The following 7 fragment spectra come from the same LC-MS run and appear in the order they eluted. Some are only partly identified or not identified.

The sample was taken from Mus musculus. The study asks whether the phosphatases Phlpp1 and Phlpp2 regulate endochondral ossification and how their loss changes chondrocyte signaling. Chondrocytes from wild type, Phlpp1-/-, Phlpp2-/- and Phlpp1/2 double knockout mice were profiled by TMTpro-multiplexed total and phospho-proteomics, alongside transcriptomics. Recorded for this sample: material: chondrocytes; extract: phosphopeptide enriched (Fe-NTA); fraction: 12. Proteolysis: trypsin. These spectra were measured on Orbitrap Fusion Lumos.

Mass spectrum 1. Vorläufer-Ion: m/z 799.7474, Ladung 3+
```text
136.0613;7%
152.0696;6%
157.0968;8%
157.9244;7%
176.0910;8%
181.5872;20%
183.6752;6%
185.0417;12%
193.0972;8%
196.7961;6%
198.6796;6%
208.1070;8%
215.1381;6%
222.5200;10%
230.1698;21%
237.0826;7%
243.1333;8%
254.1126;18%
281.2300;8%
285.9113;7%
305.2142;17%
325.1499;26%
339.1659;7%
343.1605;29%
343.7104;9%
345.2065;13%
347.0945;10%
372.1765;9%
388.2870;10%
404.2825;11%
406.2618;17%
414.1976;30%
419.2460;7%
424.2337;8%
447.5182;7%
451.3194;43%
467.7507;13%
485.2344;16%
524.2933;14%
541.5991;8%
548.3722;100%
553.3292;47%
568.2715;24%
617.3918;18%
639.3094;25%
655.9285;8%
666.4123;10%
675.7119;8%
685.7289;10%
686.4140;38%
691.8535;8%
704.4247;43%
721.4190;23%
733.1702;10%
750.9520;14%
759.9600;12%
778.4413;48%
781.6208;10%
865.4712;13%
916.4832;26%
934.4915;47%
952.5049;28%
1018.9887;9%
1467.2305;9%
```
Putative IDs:
#1 [TMTpro]-TFPAGSSLEEASLSS[Phospho]PK[TMTpro] picked at isotope +1	very likely
Protein's organism: Mus musculus
Interpreted peaks: 451.3194 y1 | 548.3722 y2 | 406.2618 b1 | 553.3292 b2 | 721.4190 b4 | 778.4413 b5 | 865.4712 b6 | 952.5049 b7 | 617.3918 y3-H3PO4 | 704.4247 y4-H3PO4 | 934.4915 b7-H2O | 372.1765 int. LEE | 305.2142 intact tag

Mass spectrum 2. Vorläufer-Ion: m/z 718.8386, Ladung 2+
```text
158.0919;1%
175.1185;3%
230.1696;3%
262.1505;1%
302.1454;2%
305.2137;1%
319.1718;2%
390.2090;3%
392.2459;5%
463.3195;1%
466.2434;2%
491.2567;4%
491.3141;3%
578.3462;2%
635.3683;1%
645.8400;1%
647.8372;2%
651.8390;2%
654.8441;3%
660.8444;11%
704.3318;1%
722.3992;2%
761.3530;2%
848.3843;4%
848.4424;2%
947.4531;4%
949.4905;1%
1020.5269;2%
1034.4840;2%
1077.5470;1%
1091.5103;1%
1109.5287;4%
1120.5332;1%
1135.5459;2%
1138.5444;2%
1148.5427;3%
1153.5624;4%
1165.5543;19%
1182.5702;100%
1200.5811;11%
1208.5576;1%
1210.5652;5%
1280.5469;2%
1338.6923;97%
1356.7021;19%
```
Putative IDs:
#1 [TMTpro]-SVSGSGS[Phospho]TAGSR	very likely
Protein's organism: Mus musculus
Interpreted peaks: 175.1185 y1 | 262.1505 y2 | 319.1718 y3 | 390.2090 y4 | 491.2567 y5 | 392.2459 b1 | 491.3141 b2 | 578.3462 b3 | 635.3683 b4 | 722.3992 b5 | 158.0919 y1-NH3 | 302.1454 y3-NH3 | 704.3318 y8-H3PO4 | 761.3530 y9-H3PO4 | 848.3843 y10-H3PO4 | 947.4531 y11-H3PO4 | 848.4424 b7-H3PO4 | 949.4905 b8-H3PO4 | 1020.5269 b9-H3PO4 | 1077.5470 b10-H3PO4 | 463.3195 a2 | 305.2137 intact tag

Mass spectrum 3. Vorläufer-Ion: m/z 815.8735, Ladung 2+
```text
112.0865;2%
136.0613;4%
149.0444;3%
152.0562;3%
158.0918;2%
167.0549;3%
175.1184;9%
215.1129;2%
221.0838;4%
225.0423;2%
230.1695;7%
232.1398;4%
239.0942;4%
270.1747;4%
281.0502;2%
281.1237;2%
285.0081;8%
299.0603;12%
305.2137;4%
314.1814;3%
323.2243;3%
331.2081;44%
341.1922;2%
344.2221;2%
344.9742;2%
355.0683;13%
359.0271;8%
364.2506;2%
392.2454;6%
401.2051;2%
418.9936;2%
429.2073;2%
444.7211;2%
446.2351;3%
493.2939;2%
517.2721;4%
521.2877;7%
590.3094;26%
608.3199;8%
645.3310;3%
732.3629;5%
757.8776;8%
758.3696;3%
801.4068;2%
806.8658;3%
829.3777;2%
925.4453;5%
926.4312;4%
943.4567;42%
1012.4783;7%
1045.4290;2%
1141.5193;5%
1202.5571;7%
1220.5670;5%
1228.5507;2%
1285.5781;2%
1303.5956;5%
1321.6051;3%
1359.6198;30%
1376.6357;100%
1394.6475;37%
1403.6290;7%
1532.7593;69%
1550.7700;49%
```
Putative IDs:
#1 [TMTpro]-SES[Phospho]PNSQADVGR	near certain
Protein's organism: Mus musculus
Interpreted peaks: 175.1184 y1 | 232.1398 y2 | 331.2081 y3 | 446.2351 y4 | 517.2721 y5 | 645.3310 y6 | 732.3629 y7 | 943.4567 y9 | 392.2454 b1 | 521.2877 b2 | 158.0918 y1-NH3 | 215.1129 y2-NH3 | 314.1814 y3-NH3 | 429.2073 y4-NH3 | 829.3777 y8-NH3 | 925.4453 y9-H2O | 926.4312 y9-NH3 | 1012.4783 y10-H3PO4 | 1141.5193 y11-H3PO4 | 590.3094 b3-H3PO4 | 801.4068 b5-H3PO4 | 1202.5571 b9-H3PO4 | 364.2506 a1 | 493.2939 a2 | 806.8658 prec-H2O++ | 112.0865 immonium R-NH3 | 305.2137 intact tag

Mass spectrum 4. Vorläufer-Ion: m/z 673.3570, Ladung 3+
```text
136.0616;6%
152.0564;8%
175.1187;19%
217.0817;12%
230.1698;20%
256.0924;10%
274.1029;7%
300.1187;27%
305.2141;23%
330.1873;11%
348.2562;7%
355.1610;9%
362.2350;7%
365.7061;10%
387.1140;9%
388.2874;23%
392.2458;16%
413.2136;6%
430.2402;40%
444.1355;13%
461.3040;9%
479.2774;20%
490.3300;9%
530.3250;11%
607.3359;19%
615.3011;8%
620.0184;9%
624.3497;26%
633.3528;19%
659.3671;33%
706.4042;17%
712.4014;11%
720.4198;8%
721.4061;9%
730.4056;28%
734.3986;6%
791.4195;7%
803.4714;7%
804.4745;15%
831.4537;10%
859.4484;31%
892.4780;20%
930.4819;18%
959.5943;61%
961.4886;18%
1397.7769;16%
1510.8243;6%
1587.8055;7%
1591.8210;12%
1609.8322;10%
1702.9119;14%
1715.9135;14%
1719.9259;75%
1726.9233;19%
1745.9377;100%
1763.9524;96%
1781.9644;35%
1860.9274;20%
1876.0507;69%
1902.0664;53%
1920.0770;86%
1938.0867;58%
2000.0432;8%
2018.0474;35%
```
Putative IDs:
#1 [TMTpro]-SSPGTGTS[Phospho]PK[TMTpro]PSAR	very likely
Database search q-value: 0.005; Protein's organism: Mus musculus
Interpreted peaks: 175.1187 y1 | 430.2402 y4 | 959.5943 y6 | 392.2458 b1 | 479.2774 b2 | 633.3528 b4 | 734.3986 b5 | 791.4195 b6 | 413.2136 y4-NH3 | 721.4061 y12-H3PO4++ | 961.4886 b8-H3PO4 | 706.4042 a5 | 2018.0474 prec | 305.2141 intact tag

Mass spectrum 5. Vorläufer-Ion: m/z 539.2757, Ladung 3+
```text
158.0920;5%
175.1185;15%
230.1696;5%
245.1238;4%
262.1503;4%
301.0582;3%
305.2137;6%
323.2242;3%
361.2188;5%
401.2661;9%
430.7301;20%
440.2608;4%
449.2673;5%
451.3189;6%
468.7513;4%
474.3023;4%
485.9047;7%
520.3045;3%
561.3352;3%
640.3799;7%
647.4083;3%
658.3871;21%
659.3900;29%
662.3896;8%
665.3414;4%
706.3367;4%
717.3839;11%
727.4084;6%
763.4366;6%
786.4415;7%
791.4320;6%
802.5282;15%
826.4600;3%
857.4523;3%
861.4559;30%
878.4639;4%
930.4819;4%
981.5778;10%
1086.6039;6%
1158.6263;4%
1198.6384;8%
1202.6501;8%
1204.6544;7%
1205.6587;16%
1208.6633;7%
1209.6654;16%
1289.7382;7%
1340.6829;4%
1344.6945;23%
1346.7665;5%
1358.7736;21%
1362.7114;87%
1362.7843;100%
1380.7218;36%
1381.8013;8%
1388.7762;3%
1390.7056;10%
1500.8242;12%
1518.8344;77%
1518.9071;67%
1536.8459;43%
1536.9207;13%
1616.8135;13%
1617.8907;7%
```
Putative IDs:
#1 [TMTpro]-GSGRES[Phospho]PSLVSR	very likely
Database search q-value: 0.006; Protein's organism: Mus musculus
Interpreted peaks: 175.1185 y1 | 262.1503 y2 | 361.2188 y3 | 474.3023 y4 | 561.3352 y5 | 658.3871 y6 | 449.2673 b2 | 662.3896 b4 | 791.4320 b5 | 158.0920 y1-NH3 | 245.1238 y2-NH3 | 640.3799 y6-H2O | 727.4084 y7-H3PO4 | 430.7301 b6-H3PO4++ | 763.4366 a5 | 305.2137 intact tag

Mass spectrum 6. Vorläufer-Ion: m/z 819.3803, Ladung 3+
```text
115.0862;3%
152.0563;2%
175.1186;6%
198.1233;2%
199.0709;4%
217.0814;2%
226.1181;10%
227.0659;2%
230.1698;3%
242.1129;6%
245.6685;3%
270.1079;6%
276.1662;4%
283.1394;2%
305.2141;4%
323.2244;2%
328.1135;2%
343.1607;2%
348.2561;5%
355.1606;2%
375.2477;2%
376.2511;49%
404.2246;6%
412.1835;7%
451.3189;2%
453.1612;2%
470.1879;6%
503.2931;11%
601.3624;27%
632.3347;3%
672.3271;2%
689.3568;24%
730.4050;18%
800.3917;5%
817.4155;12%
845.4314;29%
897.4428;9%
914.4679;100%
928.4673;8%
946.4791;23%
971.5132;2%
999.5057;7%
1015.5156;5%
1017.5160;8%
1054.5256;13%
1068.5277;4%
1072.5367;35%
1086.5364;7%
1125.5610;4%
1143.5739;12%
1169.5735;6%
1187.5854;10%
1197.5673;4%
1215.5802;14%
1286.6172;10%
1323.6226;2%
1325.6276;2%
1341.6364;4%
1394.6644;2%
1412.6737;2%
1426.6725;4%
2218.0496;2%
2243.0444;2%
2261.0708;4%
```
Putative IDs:
#1 [TMTpro]-APQEDTAS[Phospho]EAGTPQGEVQTR	near certain
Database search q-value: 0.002; Protein's organism: Mus musculus
Interpreted peaks: 175.1186 y1 | 276.1662 y2 | 404.2246 y3 | 503.2931 y4 | 632.3347 y5 | 689.3568 y6 | 817.4155 y7 | 914.4679 y8 | 1015.5156 y9 | 1072.5367 y10 | 1143.5739 y11 | 376.2511 b1 | 601.3624 b3 | 730.4050 b4 | 845.4314 b5 | 946.4791 b6 | 1017.5160 b7 | 672.3271 y6-NH3 | 800.3917 y7-NH3 | 897.4428 y8-NH3 | 1054.5256 y10-H2O | 1125.5610 y11-H2O | 1341.6364 y13-H3PO4 | 1412.6737 y14-H3PO4 | 928.4673 b6-H2O | 999.5057 b7-H2O | 1086.5364 b8-H3PO4 | 1215.5802 b9-H3PO4 | 1286.6172 b10-H3PO4 | 348.2561 a1 | 198.1233 int. PQ-CO | 199.0709 int. DT-H2O | 217.0814 int. DT | 226.1181 int. PQ | 283.1394 int. PQG | 355.1606 int. PQE | 412.1835 int. PQGE | 470.1879 int. PQED | 305.2141 intact tag

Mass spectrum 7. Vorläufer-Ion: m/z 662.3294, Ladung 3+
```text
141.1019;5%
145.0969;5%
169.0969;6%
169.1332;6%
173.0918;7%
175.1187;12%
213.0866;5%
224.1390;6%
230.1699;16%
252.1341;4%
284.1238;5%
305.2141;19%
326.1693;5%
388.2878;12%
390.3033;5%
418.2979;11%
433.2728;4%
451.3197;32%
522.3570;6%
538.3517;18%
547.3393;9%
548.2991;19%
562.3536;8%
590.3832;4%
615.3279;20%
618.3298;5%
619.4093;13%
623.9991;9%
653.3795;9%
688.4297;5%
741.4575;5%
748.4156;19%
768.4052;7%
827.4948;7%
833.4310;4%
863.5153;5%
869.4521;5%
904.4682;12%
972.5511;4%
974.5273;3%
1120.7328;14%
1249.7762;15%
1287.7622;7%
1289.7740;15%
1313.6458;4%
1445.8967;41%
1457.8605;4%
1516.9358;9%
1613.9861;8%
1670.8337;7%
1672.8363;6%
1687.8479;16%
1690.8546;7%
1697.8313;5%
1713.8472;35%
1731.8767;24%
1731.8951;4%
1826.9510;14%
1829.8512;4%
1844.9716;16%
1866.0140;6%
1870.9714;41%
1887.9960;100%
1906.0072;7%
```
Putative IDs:
#1 [TMTpro]-QDLSS[Phospho]SLTDDSK[TMTpro] picked at isotope +1	toss-up
#2 [TMTpro]-QDLSSS[Phospho]LTDDSK[TMTpro] picked at isotope +1	long shot
Protein's organism: Mus musculus
Interpreted peaks (top candidate): 451.3197 y1 | 538.3517 y2 | 653.3795 y3 | 768.4052 y4 | 869.4521 y5 | 433.2728 b1 | 548.2991 b2 | 748.4156 b4 | 904.4682 b6-H3PO4 | 305.2141 intact tag